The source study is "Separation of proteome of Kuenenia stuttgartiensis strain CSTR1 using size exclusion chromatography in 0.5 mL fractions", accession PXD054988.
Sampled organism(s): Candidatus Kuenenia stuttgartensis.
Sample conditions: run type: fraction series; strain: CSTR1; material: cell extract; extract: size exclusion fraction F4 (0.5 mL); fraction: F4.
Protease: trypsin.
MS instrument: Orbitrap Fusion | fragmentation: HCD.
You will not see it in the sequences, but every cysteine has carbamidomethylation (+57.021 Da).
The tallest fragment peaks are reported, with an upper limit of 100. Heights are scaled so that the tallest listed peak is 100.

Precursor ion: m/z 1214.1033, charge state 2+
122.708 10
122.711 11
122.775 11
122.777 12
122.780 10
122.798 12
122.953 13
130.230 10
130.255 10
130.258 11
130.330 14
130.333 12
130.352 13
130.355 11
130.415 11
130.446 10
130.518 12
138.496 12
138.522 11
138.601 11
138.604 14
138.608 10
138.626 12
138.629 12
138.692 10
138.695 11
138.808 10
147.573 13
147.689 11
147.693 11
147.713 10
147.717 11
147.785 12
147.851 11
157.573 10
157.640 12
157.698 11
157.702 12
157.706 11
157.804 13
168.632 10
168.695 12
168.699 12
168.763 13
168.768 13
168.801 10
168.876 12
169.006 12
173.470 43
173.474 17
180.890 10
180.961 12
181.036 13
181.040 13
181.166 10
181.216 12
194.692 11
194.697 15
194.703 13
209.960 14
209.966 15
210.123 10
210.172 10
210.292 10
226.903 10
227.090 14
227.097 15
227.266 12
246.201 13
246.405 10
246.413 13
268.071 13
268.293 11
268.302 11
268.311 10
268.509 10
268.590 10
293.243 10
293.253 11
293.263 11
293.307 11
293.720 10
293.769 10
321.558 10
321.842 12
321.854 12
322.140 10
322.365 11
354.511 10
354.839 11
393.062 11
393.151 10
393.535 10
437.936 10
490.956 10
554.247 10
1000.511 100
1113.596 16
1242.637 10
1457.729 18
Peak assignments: 1000.511 y(8), 1113.596 y(9), 1242.637 y(10), 1457.729 y(12)
Peptide call: NVLNEAESISQEIPQEEIQTR
Certainty: 60%
Alternative assignments: other (40%)
Observed mass: 2426.192 Da